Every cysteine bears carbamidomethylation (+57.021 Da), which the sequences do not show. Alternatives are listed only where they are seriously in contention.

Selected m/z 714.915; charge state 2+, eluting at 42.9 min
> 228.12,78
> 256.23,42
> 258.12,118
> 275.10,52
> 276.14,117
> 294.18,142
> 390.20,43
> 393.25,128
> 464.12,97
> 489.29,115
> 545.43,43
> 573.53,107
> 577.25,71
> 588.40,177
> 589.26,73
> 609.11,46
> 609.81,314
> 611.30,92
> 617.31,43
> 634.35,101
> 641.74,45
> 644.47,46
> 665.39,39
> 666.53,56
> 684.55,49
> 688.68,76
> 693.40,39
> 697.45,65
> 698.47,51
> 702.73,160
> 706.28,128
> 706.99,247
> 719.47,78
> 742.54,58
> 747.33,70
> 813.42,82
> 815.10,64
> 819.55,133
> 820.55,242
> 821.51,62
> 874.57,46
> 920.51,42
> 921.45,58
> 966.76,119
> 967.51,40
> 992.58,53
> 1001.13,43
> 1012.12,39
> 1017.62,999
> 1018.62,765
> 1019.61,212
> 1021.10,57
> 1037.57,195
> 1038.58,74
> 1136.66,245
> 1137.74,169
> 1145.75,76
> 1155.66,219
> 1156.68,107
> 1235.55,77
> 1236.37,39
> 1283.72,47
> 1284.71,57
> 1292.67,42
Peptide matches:
  ALVKPEFVEQLR, 90%
Theoretical neutral mass: 1427.8136 Da
Bond coverage: 5 of 11
From protein: PTS lactose transporter subunit IIC (L860_08825, A0A9X5R0Q2)
Position in protein: 121-132
Taxon: Cutibacterium granulosum
Measured neutral mass: 1427.815 Da
Assignments: y8 1017.62, y8 13C 1018.62, b7(2+) 393.25, y9(2+) 573.53, y9 1145.75, y5 644.47, y4 545.43, y7 920.51, a3 256.23

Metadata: This sample is of Cutibacterium granulosum DSM 20700 origin. Proteolysis was carried out with trypsin. Note that the data were acquired on Orbitrap Fusion Lumos with CID fragmentation. The fragment scans are low resolution (about ±0.5 m/z).